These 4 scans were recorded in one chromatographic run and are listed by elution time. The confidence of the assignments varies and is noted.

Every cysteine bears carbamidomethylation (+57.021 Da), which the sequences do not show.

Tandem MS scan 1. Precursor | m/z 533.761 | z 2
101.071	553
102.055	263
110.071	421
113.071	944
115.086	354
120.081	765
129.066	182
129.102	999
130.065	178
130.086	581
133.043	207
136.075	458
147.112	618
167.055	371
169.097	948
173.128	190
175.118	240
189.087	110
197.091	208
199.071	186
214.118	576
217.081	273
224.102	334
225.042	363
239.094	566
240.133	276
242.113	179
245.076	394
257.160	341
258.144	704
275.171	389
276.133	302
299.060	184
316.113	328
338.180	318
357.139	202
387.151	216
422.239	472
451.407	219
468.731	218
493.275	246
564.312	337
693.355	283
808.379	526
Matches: no peptide assigned
A peptide near this m/z would explain some peaks: RTDEAAFQK, charge 2, m/z 533.27; its peaks: 147.11 y1, 275.17 y2, 422.24 y3, 493.28 y4, 564.31 y5, 693.36 y6, 808.38 y7

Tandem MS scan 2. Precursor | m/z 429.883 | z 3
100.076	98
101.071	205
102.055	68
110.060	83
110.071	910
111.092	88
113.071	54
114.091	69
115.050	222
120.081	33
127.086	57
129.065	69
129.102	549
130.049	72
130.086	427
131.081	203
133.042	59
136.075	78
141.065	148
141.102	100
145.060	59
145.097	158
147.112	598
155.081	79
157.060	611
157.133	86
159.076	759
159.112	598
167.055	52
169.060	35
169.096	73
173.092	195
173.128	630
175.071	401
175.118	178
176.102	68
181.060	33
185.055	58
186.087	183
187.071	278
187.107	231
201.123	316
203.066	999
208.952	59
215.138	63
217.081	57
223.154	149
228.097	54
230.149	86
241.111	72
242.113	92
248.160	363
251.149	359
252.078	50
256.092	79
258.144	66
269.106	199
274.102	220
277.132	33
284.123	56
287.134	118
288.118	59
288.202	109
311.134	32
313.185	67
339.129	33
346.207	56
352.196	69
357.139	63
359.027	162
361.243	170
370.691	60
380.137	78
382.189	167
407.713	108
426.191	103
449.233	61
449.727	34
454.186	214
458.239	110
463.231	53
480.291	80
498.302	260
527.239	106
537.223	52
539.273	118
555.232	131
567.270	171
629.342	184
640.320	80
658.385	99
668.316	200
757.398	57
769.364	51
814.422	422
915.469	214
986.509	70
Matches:
  VSDATGQMHLTK 99%
Peak assignments: 101.07 immonium Q, 110.07 immonium H, 129.10 y1-H2O, 130.09 y1-NH3, 147.11 y1, 159.11 a2, 169.10 b2-H2O, 187.11 b2, 230.15 y2-H2O, 248.16 y2, 256.09 int SDA-H2O, 274.10 int SDA, 284.12 b3-H2O, 287.13 int TGQ, 288.12 int DAT, 352.20 int HLT, 361.24 y3, 370.69 y6-NH3^2, 382.19 int MHL, 407.71 y7^2, 449.23 y8-H2O^2, 449.73 y8-NH3^2, 454.19 int GQMH, 458.24 y8^2, 480.29 y4-H2O, 498.30 y4, 629.34 y5, 757.40 y6, 814.42 y7, 915.47 y8, 986.51 y9

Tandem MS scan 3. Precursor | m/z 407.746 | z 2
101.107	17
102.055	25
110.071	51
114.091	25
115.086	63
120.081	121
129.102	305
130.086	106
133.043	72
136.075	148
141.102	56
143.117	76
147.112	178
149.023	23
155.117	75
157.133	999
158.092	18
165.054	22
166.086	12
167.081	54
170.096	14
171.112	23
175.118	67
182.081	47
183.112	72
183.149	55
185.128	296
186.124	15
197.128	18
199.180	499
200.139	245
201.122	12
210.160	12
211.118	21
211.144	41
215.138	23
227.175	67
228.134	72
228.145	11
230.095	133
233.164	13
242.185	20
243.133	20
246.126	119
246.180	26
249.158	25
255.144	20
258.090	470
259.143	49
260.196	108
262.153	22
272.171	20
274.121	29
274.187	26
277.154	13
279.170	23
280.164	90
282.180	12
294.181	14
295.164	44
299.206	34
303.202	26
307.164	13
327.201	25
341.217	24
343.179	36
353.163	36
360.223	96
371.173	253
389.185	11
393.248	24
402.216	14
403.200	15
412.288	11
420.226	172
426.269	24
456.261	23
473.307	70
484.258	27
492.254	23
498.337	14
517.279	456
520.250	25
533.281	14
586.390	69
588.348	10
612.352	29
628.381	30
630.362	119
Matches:
  AIIPCIK 40%
  AILPCIK 40%
I/L variants: identical fragment masses.
Peak assignments (best match): 101.11 immonium K, 129.10 y1-H2O, 130.09 y1-NH3, 133.04 immonium C(cam), 147.11 y1, 157.13 a2, 185.13 b2, 242.19 y2-H2O, 259.14 y4^2, 260.20 y2, 371.17 int IPC, 402.22 y3-H2O, 403.20 y3-NH3, 420.23 y3, 484.26 int IIPC, 517.28 y4, 630.36 y5

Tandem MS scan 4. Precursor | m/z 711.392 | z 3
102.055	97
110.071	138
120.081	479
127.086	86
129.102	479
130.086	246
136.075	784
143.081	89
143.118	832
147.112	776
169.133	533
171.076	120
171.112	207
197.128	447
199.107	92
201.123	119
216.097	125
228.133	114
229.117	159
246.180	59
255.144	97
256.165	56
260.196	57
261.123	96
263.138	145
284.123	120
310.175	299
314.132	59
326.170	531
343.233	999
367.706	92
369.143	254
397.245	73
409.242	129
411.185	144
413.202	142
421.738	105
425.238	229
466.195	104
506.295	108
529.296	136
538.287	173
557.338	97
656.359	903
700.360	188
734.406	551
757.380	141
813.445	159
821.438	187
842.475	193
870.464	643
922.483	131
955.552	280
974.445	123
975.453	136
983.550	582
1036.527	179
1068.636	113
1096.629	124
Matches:
  GIIDDRSLIINTSPVEVYK 99%
Peak assignments: 102.06 immonium E, 129.10 y1-H2O, 130.09 y1-NH3, 136.08 immonium Y, 143.12 a2, 147.11 y1, 169.13 int PV-CO, 171.11 b2, 197.13 int PV, 201.12 int SL, 216.10 int NT, 228.13 int IN, 229.12 int ID, 263.14 int VY, 310.18 y2, 326.17 int PVE, 367.71 y6^2, 409.24 y3, 413.20 int SPVE, 425.24 int PVEV, 538.29 y4, 656.36 b12^2, 734.41 y6, 757.38 b7, 821.44 y7, 842.48 a8, 870.46 b8, 922.48 y8, 955.55 a9, 983.55 b9, 1036.53 y9, 1068.64 a10, 1096.63 b10

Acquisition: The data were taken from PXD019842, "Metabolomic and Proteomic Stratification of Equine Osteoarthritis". Origin (species): Equus caballus. Synovial fluid treated with hyaluronidase and filtered; native or ProteoMiner-depleted; trypsin (plus Lys-C for depleted) digestion; nanoLC Q Exactive, 60, 90 or 120 min gradients. Cleavage enzyme: trypsin. Source instrument: Q Exactive.